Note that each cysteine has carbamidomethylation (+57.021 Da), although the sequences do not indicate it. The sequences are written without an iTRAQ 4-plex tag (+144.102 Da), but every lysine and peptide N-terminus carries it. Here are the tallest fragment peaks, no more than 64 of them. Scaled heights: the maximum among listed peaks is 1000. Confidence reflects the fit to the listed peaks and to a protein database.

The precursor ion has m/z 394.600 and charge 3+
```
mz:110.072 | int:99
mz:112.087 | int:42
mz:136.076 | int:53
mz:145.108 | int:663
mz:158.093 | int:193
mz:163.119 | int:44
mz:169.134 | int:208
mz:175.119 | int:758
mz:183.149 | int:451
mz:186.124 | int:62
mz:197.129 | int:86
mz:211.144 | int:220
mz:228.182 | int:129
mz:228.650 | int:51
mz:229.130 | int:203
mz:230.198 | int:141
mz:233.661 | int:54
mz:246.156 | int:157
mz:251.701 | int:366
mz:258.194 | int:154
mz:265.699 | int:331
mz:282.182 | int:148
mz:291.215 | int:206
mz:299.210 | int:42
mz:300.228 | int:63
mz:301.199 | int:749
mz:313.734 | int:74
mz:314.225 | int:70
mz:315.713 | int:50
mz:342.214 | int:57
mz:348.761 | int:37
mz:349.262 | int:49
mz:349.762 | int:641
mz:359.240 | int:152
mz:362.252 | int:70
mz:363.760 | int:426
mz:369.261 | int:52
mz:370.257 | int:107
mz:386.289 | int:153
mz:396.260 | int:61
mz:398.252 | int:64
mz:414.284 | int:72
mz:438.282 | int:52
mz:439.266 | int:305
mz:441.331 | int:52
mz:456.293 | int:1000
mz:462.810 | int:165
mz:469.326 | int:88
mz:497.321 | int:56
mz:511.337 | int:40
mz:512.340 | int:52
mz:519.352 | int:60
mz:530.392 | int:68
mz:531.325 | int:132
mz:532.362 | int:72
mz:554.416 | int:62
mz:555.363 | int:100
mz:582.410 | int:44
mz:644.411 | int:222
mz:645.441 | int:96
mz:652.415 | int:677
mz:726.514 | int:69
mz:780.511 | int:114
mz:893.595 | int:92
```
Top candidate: LKPVPIAR
Certainty: fairly confident
Alternative assignments: none
Modified residues: only the fixed ones | Calculated mass: 1180.7899 Da | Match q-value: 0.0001 | Protein match: Macrophage-capping protein (Capg, P24452) | Residues the ladder does not order: none
Fragment assignments:
112.087 → Imm-R-NH3
145.108 → intact tag
158.093 → y_1-NH3+
169.134 → internal PV-CO
175.119 → y_1+
183.149 → internal PI-CO
197.129 → internal PV
211.144 → internal PI
228.650 → y_4++
229.130 → y_2-NH3+
230.198 → a_1+
246.156 → y_2+
258.194 → b_1+
265.699 → b_2++
282.182 → internal PIA
314.225 → b_3++
342.214 → y_3-NH3+
359.240 → y_3+
363.760 → b_4++
370.257 → internal KP
438.282 → y_4-H2O+
439.266 → y_4-NH3+
456.293 → y_4+
462.810 → y_7++
469.326 → internal KPV
530.392 → b_2+
555.363 → y_5+
652.415 → y_6+
726.514 → b_4+

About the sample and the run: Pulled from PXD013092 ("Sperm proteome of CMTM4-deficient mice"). Sample source (organism): Mus musculus. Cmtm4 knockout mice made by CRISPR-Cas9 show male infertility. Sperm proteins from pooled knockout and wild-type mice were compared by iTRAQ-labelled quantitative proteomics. Peptides were produced with trypsin as the protease. Recorded on Q Exactive.